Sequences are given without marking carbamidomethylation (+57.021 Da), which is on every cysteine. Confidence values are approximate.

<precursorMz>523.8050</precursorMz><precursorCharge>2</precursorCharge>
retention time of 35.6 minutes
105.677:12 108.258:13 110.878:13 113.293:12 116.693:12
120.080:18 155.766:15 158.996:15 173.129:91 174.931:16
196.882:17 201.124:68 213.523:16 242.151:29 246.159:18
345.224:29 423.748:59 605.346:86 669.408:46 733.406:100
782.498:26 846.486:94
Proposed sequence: SLLQM(+15.99)IVAR, probability 0.99
Calculated monoisotopic mass: 1045.5954 Da; Precursor mass error: +0.0 ppm; Bonds covered: 5 of 8; Protein: Putative zinc ribbon domain protein (FEAC_15470, A0A0D8FU14); Measured neutral mass: 1045.595 Da; Order not fixed by the main ion series: S1-L2, M5-I6, A8-R9
Marked peaks: a2 = 173.13, b2 = 201.12, int(LQ) = 242.15, y2 = 246.16, y3 = 345.22, y7^2 = 423.75, y5 = 605.35, y6-CH4SO = 669.41, y6 = 733.41, y7 = 846.49

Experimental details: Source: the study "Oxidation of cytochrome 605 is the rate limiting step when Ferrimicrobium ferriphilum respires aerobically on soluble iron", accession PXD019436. Source species: Ferrimicrobium acidiphilum DSM 19497. Sample details: strain: DSM 19497; material: cells. The digestion used trypsin. Setup: Orbitrap Fusion, HCD.